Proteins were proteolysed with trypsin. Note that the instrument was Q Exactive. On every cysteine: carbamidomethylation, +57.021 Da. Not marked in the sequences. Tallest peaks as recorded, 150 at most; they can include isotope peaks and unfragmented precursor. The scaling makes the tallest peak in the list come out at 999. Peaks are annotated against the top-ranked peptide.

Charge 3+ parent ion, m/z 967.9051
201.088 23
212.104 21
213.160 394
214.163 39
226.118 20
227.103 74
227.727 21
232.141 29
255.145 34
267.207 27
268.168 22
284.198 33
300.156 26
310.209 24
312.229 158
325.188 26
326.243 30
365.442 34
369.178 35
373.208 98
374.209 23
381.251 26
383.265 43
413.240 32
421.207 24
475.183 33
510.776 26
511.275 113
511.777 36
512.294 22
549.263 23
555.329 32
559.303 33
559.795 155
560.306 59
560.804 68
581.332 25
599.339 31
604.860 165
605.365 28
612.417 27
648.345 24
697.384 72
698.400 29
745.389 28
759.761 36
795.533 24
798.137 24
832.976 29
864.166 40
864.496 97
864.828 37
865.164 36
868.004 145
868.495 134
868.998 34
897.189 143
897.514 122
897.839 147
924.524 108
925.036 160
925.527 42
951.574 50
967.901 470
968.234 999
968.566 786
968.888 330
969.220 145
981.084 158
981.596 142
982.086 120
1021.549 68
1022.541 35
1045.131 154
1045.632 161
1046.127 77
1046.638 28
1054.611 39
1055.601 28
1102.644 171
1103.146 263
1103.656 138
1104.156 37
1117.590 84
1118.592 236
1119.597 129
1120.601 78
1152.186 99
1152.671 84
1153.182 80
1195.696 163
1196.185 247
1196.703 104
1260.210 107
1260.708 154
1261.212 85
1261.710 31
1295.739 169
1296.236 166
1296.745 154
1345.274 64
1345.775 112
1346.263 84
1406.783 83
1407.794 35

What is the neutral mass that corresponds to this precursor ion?
M = (m/z − 1.00728) × 3 = 2900.693 Da.

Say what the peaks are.
m/z 555.329: y5
m/z 951.574: y9
m/z 604.860: y11(2+) +TR
m/z 868.004: y16(2+)
m/z 924.524: y17(2+) +L
m/z 981.084: y18(2+) +L
m/z 1045.131: y19(2+) +K
m/z 1102.644: y20(2+) +D
m/z 1152.186: y21(2+) +V
m/z 1195.696: y22(2+) +S
m/z 1260.210: y23(2+) +E
m/z 1295.739: y24(2+) +A
m/z 1345.274: y25(2+) +V
m/z 213.160: b2 +LV
m/z 312.229: b3 +V
m/z 383.265: b4 +A
m/z 599.339: b6 +ES
m/z 698.400: b7 +V
m/z 1054.611: b10 +DKL
m/z 255.145: y2-NH3
m/z 581.332: b6-H2O
m/z 967.901: precursor(3+)
m/z 201.088: int AE
m/z 300.156: int VAE
m/z 214.163: b2 iso1
m/z 605.365: y11(2+) iso1
m/z 968.234: precursor(3+) iso1
m/z 968.566: precursor(3+) iso2
m/z 1045.632: y19(2+) iso1
m/z 1046.127: y19(2+) iso2
m/z 1103.146: y20(2+) iso1
m/z 1103.656: y20(2+) iso2
m/z 1104.156: y20(2+) iso3
m/z 1260.708: y23(2+) iso1
m/z 1261.212: y23(2+) iso2
m/z 1261.710: y23(2+) iso3
m/z 1296.236: y24(2+) iso1
m/z 1296.745: y24(2+) iso2
m/z 1345.775: y25(2+) iso1

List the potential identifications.
LVVAESVDKLLANLVETRPSVLPSVPR
Est. probability: 0.90
Likely also present: LVLATLLALDDPNFDVAPPPEPQVPEK [z=3] - b3 326.243, y3 373.208, b8 795.533, y10 1117.590